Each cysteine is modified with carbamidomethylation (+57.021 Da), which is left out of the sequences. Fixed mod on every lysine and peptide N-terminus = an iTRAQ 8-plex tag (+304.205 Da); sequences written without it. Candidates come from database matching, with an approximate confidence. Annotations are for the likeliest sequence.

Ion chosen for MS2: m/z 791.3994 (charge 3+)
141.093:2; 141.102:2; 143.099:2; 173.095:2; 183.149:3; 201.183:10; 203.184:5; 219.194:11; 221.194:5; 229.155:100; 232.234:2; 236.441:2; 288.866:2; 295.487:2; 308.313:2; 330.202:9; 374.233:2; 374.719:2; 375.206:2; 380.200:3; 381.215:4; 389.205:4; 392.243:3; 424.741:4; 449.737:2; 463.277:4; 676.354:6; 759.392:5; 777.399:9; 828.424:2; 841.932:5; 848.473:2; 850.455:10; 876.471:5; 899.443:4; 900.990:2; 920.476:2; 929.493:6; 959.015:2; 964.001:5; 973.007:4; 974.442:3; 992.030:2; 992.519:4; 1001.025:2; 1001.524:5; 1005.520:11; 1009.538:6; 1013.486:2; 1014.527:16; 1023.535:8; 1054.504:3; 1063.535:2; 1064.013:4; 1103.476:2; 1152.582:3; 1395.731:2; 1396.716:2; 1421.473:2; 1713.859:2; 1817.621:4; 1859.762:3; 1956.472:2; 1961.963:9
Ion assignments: 229.16 = y2, 330.20 = y3, 392.24 = b1, 463.28 = b2, 676.35 = b5-H3PO4, 777.40 = b6-H3PO4, 841.93 = b10 2+, 850.46 = b11-H3PO4 2+, 876.47 = b7-H3PO4, 899.44 = b11 2+, 900.99 = b12-H3PO4 2+, 929.49 = b13-H3PO4 2+, 973.01 = b14-H3PO4 2+, 974.44 = b7, 1005.52 = b8-H3PO4, 1013.49 = b14-NH3 2+, 1023.54 = b15-H3PO4 2+, 1063.54 = b15-H2O 2+, 1064.01 = b15-NH3 2+, 1103.48 = b8, 1152.58 = b9-H3PO4
Possible identities:
1) SASGS[Phospho]TVEFKDTGSTPI | low
2) SAS[Phospho]GSTVEFKDTGSTPI | very low
3) SASGST[Phospho]VEFKDTGSTPI | very low
Measured neutral mass: 2371.176 Da

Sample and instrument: Sample from Phaeodactylum tricornutum. Data acquired on LTQ Orbitrap Velos.